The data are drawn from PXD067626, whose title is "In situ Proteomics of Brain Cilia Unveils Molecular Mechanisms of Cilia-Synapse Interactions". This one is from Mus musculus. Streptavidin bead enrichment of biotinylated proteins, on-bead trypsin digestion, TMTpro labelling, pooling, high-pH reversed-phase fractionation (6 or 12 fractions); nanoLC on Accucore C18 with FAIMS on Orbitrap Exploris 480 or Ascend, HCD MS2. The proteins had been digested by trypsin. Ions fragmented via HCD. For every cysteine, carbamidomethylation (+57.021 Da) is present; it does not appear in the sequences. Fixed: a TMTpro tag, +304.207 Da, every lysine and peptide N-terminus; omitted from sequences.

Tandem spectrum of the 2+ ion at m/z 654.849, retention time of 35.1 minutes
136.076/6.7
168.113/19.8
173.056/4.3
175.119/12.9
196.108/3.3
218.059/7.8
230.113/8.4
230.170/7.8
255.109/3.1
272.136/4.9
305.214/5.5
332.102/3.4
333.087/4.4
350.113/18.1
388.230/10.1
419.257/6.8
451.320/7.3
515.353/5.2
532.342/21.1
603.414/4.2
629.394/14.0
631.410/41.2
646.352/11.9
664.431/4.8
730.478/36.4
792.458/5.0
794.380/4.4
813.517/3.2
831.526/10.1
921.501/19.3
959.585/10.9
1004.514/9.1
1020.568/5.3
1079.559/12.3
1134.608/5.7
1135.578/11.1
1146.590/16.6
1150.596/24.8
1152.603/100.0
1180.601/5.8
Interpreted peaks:
350.113 → y3 +CGN
419.257 → b1 +N
532.342 → b2 +L
631.410 → b3 +V
730.478 → b4 +V
831.526 → b5 +T
959.585 → b6 +Q
173.056 → y2-NH3
332.102 → y3-H2O
333.087 → y3-NH3
813.517 → b5-H2O
603.414 → a3
305.214 → whole tag
Likeliest peptide: NLVVTQCGN, 99%
Monoisotopic mass: 1307.6828 Da
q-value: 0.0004
From protein: Guanylate cyclase soluble subunit beta-1 (Gucy1b1, O54865)
Protein positions: 226-234